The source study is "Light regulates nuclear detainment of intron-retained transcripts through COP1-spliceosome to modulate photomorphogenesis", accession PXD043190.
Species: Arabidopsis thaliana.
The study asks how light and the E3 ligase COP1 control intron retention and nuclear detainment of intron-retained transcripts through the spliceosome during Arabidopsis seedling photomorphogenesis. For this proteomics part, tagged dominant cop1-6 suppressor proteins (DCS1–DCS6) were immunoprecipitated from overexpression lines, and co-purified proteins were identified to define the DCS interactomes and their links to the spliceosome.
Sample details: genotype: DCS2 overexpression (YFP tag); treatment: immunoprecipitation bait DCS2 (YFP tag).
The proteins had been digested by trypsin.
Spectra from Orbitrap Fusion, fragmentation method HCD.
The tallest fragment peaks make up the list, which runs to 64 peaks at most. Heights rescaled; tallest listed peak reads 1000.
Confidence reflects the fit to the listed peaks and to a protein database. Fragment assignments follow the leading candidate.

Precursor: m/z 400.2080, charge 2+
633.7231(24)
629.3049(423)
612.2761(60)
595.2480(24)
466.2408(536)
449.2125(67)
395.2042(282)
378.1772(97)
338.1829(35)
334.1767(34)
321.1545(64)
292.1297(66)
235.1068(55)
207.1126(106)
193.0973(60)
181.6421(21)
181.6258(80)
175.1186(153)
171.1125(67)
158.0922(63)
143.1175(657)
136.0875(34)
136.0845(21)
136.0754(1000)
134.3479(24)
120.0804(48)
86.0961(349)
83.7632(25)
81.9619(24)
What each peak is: {"175.12": "y1", "338.18": "y2", "395.20": "y3", "466.24": "y4", "629.30": "y5", "171.11": "b2", "334.18": "b3", "158.09": "y1-NH3", "321.15": "y2-NH3", "378.18": "y3-NH3", "449.21": "y4-NH3", "612.28": "y5-NH3", "143.12": "a2", "207.11": "internal YA-CO", "235.11": "internal YA", "292.13": "internal YAG", "86.10": "L/I immonium", "136.08": "Y immonium"}
Shortlist:
1. GLYAGYR, probability 99%
Mods: none; Elemental formula: C37H54N10O10; Intensity explained: 91%; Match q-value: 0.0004; Observed mass: 798.401 Da; Order taken from the database: G1-L2